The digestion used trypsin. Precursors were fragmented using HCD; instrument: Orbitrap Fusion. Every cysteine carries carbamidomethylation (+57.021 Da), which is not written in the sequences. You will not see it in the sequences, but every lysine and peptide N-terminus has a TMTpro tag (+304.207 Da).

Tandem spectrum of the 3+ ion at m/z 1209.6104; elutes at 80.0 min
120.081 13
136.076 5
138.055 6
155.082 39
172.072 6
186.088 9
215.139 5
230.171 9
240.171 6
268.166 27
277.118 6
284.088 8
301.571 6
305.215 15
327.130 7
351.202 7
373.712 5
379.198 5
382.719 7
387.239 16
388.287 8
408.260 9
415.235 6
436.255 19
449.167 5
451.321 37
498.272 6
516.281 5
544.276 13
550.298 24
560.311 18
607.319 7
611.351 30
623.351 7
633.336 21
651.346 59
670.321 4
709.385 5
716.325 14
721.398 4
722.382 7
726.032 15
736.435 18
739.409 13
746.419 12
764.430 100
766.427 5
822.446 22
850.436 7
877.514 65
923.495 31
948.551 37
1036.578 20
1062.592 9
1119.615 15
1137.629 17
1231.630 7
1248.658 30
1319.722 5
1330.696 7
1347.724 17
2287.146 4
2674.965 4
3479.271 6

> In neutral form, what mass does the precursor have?
It is 3625.809 Da, since (m/z − 1.00728) × 3 gives that value.

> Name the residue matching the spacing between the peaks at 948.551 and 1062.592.
A gap of 114.041 fits asparagine (N), residue mass 114.043.

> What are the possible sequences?
MNTLLANGEVPGLFEGDEYATLM[Oxidation]TQCK - almost certain, 98%

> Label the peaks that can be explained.
764.430,b4
877.514,b5
651.346,b3
155.082,int(PG)
451.321,y1
948.551,b6
923.495,y5-CH4SO
611.351,y2
1248.658,b9
268.166,int(PGL)
550.298,b2
822.446,y4-H2O
633.336,b3-H2O
1036.578,y6-CH4SO
436.255,b1
736.435,a4
1137.629,y7-CH4SO
1347.724,b10
305.215,cleaved tag
1119.615,b8
544.276,int(PGLFE)
120.081,imm(F)
739.409,y3
746.419,b4-H2O
1062.592,b7
408.260,a1
186.088,int(AN)
623.351,a3
722.382,y3-NH3
1231.630,b9-NH3
1330.696,b10-NH3
172.072,int(NG)
277.118,int(FE)
415.235,int(PGLF)
215.139,int(TL)
449.167,int(FEGD)
136.076,imm(Y)
721.398,y3-H2O

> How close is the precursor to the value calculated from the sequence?
By calculation the m/z is 1209.6061, which means an error of +3.6 ppm.